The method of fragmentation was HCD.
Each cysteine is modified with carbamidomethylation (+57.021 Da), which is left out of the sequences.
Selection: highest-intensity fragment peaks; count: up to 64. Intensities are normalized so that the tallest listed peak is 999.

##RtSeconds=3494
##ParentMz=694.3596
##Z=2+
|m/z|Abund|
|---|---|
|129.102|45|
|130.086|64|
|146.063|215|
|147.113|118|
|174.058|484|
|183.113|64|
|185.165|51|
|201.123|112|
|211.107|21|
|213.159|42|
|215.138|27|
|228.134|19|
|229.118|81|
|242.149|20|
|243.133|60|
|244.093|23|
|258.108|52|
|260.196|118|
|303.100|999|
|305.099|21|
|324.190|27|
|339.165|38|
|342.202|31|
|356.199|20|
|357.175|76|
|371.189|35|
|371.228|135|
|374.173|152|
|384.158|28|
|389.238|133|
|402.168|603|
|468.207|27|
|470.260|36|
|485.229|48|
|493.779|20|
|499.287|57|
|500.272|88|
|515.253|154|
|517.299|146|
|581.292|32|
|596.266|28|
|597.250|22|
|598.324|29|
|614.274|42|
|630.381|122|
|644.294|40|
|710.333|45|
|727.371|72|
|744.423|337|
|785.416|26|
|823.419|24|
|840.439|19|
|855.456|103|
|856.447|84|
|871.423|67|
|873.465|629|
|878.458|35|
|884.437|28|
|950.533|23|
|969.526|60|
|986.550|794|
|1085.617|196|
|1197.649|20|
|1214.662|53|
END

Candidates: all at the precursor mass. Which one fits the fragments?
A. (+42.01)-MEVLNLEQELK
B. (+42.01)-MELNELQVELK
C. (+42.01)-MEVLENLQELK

Answer: C

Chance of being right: 0.99
Explained peaks: {"303.100": "b2", "986.550": "y8", "873.465": "y7", "402.168": "b3", "174.058": "b1", "744.423": "y6", "146.063": "a1", "1085.617": "y9", "515.253": "b4", "374.173": "a3", "517.299": "y4", "371.228": "y3-H2O", "389.238": "y3", "630.381": "y5", "260.196": "y2", "147.113": "y1", "201.123": "internal EV-CO", "855.456": "y7-H2O", "500.272": "y4-NH3", "856.447": "y7-NH3", "229.118": "internal EV", "357.175": "internal LEN", "871.423": "b7", "130.086": "y1-NH3", "969.526": "y8-NH3", "243.133": "internal LE", "499.287": "y4-H2O", "1214.662": "y10", "258.108": "internal QE", "185.165": "internal VL-CO", "129.102": "y1-H2O", "213.159": "internal VL", "644.294": "b5", "339.165": "internal LEN-H2O", "470.260": "internal LENL", "371.189": "internal LQE", "342.202": "internal EVL", "384.158": "b3-H2O", "215.138": "internal LE-CO", "324.190": "internal EVL-H2O", "244.093": "internal EN", "211.107": "internal EV-H2O", "242.149": "internal LQ", "493.779": "y8²⁺", "228.134": "internal NL"}